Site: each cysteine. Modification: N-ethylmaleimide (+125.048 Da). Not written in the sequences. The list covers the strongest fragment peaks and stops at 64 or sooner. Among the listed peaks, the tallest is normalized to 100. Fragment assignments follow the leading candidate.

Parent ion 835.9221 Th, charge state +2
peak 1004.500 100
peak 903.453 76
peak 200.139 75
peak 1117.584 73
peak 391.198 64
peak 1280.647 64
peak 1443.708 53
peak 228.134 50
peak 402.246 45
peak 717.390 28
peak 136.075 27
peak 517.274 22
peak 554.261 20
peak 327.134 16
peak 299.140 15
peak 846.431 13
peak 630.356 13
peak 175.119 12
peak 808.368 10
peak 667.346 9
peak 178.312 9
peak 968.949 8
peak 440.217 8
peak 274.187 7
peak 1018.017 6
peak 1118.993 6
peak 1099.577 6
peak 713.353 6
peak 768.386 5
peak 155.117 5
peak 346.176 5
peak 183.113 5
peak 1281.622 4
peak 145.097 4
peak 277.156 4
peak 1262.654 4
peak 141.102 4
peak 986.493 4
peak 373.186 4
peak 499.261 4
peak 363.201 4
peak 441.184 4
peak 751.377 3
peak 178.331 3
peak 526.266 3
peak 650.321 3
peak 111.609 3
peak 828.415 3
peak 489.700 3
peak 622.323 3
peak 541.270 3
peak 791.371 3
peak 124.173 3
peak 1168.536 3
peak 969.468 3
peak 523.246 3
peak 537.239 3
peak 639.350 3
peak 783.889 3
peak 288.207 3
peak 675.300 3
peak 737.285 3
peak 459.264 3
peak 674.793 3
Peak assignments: y1 175.119, y2 274.187, y3 402.246, y4 517.274, y5 630.356, y6 717.390, y7 846.431, y8 903.453, y9 1004.500, y10 1117.584, y11 1280.647, y12 1443.708, b2 228.134, b3 391.198, b4 554.261, b5 667.346, b6 768.386, y4-H2O 499.261, y7-H2O 828.415, y9-H2O 986.493, y10-H2O 1099.577, y12-H2O++ 713.353, b3-H2O 373.186, b4-NH3 537.239, b5-NH3 650.321, a2 200.139, a3 363.201, a4 526.266, a5 639.350, int IY 277.156, int YY-CO 299.140, int YY 327.134, int IYY 440.217, imm. Y 136.075
Sequences that fit: {"NIYYLTGESLN[+0.9840]QVR": "fairly confident"}
Modified residues: deamidation on N11
Elemental formula: C74H115N19O25
Share of listed intensity explained: 87%
Cleavages seen: 12 of 13
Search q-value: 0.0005
Precursor neutral mass: 1669.830 Da
Order not fixed by the main ion series: N1-I2

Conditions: The study's record names Yarrowia lipolytica and Rhodotorula toruloides. Sample details: strain: IFO0880; material: cells; method: label-free data-dependent acquisition, Orbitrap Fusion Lumos. Proteolytic enzyme: trypsin. Fragmentation mode: HCD.